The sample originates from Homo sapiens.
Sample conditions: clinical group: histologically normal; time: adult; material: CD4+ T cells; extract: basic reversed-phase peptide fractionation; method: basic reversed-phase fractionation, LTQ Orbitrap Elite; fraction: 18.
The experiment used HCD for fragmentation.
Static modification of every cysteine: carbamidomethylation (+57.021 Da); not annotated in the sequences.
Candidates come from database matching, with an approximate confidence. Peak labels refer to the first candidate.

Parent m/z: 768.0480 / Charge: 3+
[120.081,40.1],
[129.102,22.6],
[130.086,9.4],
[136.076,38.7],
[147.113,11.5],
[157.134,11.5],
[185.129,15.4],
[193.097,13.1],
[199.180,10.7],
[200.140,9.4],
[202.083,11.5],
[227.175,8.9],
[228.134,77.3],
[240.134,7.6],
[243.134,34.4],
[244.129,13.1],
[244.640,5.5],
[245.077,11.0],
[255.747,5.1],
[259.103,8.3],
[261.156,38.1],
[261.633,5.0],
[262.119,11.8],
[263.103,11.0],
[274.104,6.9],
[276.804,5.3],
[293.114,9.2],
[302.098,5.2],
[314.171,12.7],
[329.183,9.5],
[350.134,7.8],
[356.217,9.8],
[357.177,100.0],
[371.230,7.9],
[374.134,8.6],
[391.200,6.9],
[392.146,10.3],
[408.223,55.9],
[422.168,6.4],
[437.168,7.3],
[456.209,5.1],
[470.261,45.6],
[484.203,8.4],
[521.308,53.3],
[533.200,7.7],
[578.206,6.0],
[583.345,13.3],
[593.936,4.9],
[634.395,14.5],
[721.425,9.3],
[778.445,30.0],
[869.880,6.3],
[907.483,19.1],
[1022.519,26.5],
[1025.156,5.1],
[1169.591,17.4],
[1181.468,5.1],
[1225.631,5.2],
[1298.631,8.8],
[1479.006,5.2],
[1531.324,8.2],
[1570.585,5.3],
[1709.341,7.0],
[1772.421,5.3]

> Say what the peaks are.
147.113: y1
261.156: y2
408.223: y3
521.308: y4
634.395: y5
721.425: y6
778.445: y7
907.483: y8
1022.519: y9
1169.591: y10
1298.631: y11
228.134: b2
357.177: b3
470.261: b4
583.345: b5
129.102: y1-18
130.086: y1-17
244.129: y2-17
391.200: y3-17
200.140: a2
329.183: a3
199.180: int LL-28
202.083: int NS
227.175: int LL
243.134: int LE
245.077: int DE
259.103: int NSG
262.119: int FN
263.103: int FD
274.104: int EGS
293.114: int YE
302.098: int DEG
350.134: int GYE
356.217: int LEL
371.230: int GSII
374.134: int EFD-18
392.146: int EFD
422.168: int NSGY
437.168: int SGYE
120.081: Imm-F
136.076: Imm-Y

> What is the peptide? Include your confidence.
(+43.01)-ALELLNSGYEFDEGSIIFNK
Probability: 99%

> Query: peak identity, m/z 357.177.
m/z 357.177 represents b3, namely the first 3 residues (ALE), charge 1+.

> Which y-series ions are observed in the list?
y1, y2, y3, y4, y5, y6, y7, y8, y9, y10 and y11.

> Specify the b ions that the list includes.
b2, b3, b4 and b5.